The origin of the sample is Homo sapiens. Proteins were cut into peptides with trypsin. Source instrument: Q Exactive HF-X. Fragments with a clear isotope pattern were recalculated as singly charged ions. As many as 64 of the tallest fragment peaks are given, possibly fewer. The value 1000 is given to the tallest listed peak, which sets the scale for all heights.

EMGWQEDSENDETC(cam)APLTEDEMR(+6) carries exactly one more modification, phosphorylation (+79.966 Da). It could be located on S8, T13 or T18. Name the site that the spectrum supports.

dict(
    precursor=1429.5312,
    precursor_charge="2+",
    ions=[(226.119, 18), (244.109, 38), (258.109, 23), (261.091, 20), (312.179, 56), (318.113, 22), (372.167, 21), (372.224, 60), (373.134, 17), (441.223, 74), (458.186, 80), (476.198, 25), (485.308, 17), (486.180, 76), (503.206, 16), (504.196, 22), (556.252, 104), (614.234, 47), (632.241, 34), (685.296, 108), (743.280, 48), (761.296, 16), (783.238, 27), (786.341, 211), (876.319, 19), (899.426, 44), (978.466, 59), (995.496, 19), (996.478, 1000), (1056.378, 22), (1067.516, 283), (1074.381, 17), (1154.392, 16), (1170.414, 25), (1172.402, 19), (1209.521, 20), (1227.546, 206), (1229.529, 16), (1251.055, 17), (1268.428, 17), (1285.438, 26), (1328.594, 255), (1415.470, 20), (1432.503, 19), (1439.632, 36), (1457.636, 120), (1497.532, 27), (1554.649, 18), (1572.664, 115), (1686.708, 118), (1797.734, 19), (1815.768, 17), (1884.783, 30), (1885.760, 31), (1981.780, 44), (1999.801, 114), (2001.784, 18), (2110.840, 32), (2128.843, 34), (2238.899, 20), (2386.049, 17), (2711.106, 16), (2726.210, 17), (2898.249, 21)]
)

The observation of y11 at 1328.594, y12 at 1457.636 and y14 at 1686.708 is consistent with S8 and inconsistent with T13. For y8 at 996.478, y9 at 1067.516 and y11 at 1328.594, S8 gives a match and placement on T18 gives none. The modification is placed on S8, which gives EMGWQEDS(ph)ENDETC(cam)APLTEDEMR(+6).

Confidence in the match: almost certain
Labelled peaks:
244.11: GW internal
258.11: QE internal
261.09: b2
312.18: y2
318.11: b3
372.17: GWQ internal
373.13: QED internal
441.22: y3
476.20: a4
486.18: b4-H2O
503.21: MGWQ internal
504.20: b4
556.25: y4
614.23: b5-H2O
685.30: y5
743.28: b6-H2O
761.30: b6
786.34: y6
876.32: b7
899.43: y7
978.47: y8-H2O
996.48: y8
1067.52: y9
1074.38: b9-H3PO4
1227.55: y10
1328.59: y11
1432.50: b12-H3PO4
1439.63: y12-H2O
1457.64: y12
1554.65: y13-H2O
1572.66: y13
1686.71: y14
1797.73: y15-H2O
1884.78: y16-H3PO4
1999.80: y17-H3PO4
2128.84: y18-H3PO4